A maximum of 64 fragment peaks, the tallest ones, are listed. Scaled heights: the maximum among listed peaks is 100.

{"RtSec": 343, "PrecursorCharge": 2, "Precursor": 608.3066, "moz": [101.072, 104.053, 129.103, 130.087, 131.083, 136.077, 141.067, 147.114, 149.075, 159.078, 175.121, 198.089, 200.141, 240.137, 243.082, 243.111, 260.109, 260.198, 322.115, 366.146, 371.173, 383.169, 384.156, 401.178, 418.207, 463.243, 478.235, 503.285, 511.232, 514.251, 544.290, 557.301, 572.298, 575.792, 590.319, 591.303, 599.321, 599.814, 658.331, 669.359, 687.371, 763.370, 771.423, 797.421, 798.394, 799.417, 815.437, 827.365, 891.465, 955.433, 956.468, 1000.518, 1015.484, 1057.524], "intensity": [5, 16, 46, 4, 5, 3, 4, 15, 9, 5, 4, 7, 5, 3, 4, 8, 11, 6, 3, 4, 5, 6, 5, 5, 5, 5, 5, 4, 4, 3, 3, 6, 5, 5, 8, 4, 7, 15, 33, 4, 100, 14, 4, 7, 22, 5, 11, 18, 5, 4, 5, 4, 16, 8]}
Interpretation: GTGGQQPSGGEIK 0.99
Modified residues: none
Calculated monoisotopic mass: 1214.5891 Da
Mass error: +7.8 ppm
Explained intensity: 61%
Bond coverage: 9 of 12
From protein: Leu/Ile/Val-binding protein family signature (DEACI_1620, A0A8S0XWE0)
Protein positions: 33-45
Precursor neutral mass: 1214.599 Da
Residues whose order the peaks leave open: G1-T2, G4-Q5
Identified fragments: immonium Q (101.072); y1-H2O (129.103); y1-NH3 (130.087); a2 (131.083); b2-H2O (141.067); y1 (147.114); b2 (159.078); b3-H2O (198.089); internal-GGQ (243.111); y2 (260.198); b5-H2O (383.169); b5-NH3 (384.156); b5 (401.178); y9-H2O++ (463.243); y5 (503.285); b6-H2O (511.232); y6-H2O (572.298); y6 (590.319); y7-H2O (669.359); y7 (687.371); y8-H2O (797.421); y8-NH3 (798.394); y8 (815.437); b10 (827.365); y10 (1000.518); y11 (1057.524)

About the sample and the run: Sample: Acididesulfobacillus acetoxydans. Acididesulfobacillus acetoxydans, an acidophilic sulfate reducer, was grown with nitrate or sulfate as electron acceptor to find enzymes of dissimilatory nitrate reduction to ammonium. Comparative proteomics of four biological replicates per condition was performed. Recorded for this sample: strain: DSM 29876; material: cells; medium: anoxic basal medium with glycerol and yeast extract; time: mid-exponential phase; treatment: sulfate as electron acceptor (20 mM sulfate). Digested with trypsin. The fragmentation method was HCD, and the measurements were made on Orbitrap Exploris 480.